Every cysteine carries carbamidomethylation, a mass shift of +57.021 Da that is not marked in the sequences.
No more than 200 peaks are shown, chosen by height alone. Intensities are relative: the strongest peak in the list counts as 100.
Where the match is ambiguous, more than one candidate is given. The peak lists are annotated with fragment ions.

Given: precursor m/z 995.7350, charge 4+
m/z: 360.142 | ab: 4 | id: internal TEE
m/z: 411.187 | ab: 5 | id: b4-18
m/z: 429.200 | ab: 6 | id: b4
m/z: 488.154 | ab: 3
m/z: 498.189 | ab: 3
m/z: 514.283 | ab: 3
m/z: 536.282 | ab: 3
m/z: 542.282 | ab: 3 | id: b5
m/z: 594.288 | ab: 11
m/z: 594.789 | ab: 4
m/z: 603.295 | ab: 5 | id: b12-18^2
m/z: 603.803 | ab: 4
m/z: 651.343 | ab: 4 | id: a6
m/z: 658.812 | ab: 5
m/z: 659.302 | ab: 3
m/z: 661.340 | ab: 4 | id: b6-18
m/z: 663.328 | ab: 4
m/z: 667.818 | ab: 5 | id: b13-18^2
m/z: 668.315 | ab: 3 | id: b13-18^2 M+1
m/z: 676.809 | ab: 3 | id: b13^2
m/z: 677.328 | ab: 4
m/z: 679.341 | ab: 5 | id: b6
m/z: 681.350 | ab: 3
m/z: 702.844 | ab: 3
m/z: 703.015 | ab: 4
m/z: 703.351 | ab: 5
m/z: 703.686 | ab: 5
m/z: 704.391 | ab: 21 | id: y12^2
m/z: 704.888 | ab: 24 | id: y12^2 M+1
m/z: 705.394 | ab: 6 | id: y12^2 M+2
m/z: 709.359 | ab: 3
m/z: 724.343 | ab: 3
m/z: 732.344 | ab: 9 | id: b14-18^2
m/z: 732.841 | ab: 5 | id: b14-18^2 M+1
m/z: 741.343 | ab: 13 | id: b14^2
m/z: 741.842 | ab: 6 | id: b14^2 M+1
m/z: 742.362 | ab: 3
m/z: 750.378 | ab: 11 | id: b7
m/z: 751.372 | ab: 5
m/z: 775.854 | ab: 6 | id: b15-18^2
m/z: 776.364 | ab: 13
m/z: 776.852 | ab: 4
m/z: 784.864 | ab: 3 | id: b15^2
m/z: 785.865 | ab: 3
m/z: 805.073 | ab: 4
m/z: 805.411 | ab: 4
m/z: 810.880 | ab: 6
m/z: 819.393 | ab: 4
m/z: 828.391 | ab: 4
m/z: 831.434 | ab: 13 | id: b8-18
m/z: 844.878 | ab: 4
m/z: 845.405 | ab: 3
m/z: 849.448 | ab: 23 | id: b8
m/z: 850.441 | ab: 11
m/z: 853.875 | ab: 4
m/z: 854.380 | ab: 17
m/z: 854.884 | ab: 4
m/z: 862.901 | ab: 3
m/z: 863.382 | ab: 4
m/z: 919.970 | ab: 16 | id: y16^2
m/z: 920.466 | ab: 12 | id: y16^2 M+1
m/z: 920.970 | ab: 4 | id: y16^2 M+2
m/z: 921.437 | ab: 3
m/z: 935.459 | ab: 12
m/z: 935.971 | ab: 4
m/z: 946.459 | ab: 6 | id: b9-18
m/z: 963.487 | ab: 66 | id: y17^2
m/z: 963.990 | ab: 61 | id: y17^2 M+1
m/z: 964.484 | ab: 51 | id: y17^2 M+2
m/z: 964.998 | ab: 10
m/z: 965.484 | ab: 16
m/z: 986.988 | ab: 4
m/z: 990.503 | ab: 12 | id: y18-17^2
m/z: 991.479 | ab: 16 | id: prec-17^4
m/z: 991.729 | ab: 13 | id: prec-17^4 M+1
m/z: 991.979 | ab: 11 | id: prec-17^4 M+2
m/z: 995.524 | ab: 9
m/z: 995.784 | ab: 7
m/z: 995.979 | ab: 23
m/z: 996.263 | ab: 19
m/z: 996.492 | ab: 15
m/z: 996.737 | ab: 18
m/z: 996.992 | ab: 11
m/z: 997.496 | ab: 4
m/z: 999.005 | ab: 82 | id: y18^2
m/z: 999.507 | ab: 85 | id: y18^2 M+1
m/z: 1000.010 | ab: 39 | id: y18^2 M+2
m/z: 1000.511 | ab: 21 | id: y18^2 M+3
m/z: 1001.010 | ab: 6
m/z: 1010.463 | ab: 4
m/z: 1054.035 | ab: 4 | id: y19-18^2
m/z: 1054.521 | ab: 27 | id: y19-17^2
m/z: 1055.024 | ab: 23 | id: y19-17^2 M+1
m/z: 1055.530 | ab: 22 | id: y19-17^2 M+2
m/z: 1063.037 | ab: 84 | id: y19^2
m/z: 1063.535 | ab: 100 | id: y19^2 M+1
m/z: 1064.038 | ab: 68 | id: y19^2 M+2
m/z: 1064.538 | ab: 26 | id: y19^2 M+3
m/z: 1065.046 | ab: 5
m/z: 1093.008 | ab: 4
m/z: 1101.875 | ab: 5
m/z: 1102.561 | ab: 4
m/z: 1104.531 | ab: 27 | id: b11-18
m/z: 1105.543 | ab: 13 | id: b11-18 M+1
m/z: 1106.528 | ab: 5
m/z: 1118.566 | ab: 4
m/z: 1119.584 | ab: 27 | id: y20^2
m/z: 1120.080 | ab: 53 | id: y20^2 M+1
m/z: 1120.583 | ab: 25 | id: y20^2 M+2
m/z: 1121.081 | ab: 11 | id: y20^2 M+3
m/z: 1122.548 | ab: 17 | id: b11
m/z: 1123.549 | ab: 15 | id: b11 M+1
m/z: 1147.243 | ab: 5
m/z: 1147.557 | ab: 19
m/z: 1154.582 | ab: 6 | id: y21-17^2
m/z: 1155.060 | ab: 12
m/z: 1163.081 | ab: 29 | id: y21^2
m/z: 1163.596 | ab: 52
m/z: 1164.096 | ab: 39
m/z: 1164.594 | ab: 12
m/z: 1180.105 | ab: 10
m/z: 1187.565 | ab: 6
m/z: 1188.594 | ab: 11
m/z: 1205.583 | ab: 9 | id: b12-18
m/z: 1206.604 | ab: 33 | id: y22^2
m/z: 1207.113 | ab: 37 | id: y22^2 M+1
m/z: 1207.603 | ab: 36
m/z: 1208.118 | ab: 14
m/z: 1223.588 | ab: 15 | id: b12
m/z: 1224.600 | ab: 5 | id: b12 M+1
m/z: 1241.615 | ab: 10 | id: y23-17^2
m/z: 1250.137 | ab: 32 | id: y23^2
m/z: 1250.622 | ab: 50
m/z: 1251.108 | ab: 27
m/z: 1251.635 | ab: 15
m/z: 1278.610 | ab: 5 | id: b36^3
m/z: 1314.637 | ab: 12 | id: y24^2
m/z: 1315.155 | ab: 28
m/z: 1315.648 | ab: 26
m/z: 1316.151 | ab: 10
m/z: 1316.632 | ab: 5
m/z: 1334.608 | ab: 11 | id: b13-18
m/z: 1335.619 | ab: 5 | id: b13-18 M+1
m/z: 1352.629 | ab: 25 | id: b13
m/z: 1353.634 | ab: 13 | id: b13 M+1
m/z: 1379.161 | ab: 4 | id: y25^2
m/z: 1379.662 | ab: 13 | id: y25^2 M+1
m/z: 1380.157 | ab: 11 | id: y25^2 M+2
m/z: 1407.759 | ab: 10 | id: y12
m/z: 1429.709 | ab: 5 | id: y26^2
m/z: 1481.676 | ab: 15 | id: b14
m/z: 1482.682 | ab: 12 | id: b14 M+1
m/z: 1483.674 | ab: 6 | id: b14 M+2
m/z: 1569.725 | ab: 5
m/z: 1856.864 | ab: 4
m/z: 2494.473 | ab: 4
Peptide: EALDIHAVDGTTEESSSLQASTTNDSGYRARISQLEK
Estimated confidence: secure
Elemental formula: C164H267N49O66
Theoretical neutral mass: 3978.9043 Da
Error: +1.7 ppm
Intensity explained: 67%
Bond coverage: 18 of 36
Precursor neutral mass: 3978.911 Da
Residues the ladder does not order: E1-D4, D9-T11, T22-D25, S26-E36

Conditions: Organism of origin: Homo sapiens. Experimental condition: strain: U2OS; treatment: hydroxyurea; time: 24 h; extract: His10-SUMO-2 conjugate purification (denaturing). Digestion of the proteins employed trypsin. The technique used to fragment the peptides was HCD.